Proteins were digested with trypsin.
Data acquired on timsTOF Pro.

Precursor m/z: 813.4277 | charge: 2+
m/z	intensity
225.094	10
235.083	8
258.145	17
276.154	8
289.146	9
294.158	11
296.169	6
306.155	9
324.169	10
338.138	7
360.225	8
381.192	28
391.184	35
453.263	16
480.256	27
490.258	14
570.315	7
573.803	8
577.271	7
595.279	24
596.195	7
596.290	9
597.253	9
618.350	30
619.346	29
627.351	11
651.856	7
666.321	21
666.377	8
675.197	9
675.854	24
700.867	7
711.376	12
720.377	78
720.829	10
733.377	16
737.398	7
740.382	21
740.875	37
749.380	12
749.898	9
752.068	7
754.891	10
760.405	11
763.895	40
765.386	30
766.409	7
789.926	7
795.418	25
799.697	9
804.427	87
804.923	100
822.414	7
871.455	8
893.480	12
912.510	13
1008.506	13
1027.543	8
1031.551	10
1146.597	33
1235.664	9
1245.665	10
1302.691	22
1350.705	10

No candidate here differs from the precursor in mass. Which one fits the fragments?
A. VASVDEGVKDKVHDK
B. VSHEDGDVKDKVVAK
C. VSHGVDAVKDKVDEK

Candidate C: VSHGVDAVKDKVDEK.

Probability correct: 99%
Peaks accounted for: 258.145: y2-H2O; 276.154: y2; 294.158: int. HGV; 296.169: a3; 306.155: b3-H2O; 324.169: b3; 381.192: b4; 391.184: y3; 480.256: b5; 490.258: y4; 573.803: y10²⁺; 577.271: b6-H2O; 595.279: b6; 618.350: y5; 651.856: y12²⁺; 666.321: b7; 675.854: b13²⁺; 711.376: y13-H2O²⁺; 720.377: y13²⁺; 733.377: y6; 737.398: a8; 740.382: b14²⁺; 754.891: y14-H2O²⁺; 763.895: y14²⁺; 765.386: b8; 804.427: precursor-H2O²⁺; 804.923: precursor-NH3²⁺; 893.480: b9; 1008.506: b10; 1146.597: y10; 1235.664: b12; 1245.665: y11; 1302.691: y12; 1350.705: b13